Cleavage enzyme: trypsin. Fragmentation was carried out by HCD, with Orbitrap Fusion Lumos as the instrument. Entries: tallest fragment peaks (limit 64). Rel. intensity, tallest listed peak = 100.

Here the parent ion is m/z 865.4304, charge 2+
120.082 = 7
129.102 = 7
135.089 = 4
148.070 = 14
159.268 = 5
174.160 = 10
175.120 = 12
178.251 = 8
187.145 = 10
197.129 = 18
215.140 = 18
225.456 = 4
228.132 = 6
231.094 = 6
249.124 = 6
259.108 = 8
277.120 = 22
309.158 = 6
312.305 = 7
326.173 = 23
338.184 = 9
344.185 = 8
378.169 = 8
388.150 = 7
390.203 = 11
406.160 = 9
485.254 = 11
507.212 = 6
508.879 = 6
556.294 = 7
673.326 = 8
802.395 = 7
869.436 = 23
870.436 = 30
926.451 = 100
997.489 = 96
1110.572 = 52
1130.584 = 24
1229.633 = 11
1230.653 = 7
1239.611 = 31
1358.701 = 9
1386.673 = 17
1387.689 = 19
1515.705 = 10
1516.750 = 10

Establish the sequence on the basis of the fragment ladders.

Precursor record: m/z 865.4304 | charge 2+ | neutral mass 1728.846 Da.

Here is the y series, read from the C-terminus and starting from water plus a proton (19.018):
y1 175.120: +156.102 = R
y2 338.184: +163.064 = Y
y3 485.254: +147.070 = F
y4 556.294: +71.040 = A
y 869.436: +313.142 = an unresolved gap
y 926.451: +57.015 = G
y 997.489: +71.038 = A
y 1110.572: +113.083 = L/I
y 1239.611: +129.039 = E
y 1386.673: +147.062 = F
Taking the last y ion from MH+ leaves 343.18 = an unresolved gap

We read the b series from the N-terminus, starting from a proton (1.007):
b2 215.140: +214.133 = possibly L/I + T (order not shown)
b3 344.185: +129.045 = E

These steps get as far as <214.133>EFELAG<313.142>AFYR, leaving the gaps open. L stands for leucine or isoleucine, which have the same mass.

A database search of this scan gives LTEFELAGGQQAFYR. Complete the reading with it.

214.133 = LT (calculated 214.132)
313.142 = GQQ (calculated 313.139)
Peptide mass: 1728.847 Da (calculated).

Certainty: confident, 99%
Interpreted peaks: y1 = 175.120, y2 = 338.184, y3 = 485.254, y4 = 556.294, y7 = 869.436, y8 = 926.451, y9 = 997.489, y10 = 1110.572, y11 = 1239.611, y12 = 1386.673, b2 = 215.140, b3 = 344.185, b2-H2O = 197.129, b3-H2O = 326.173, a2 = 187.145, int. EF-CO = 249.124, int. EF-H2O = 259.108, int. EF = 277.120, int. TEF = 378.169, int. EFE-H2O = 388.150, int. FEL = 390.203, int. EFE = 406.160, int. TEFE = 507.212, Imm-F = 120.082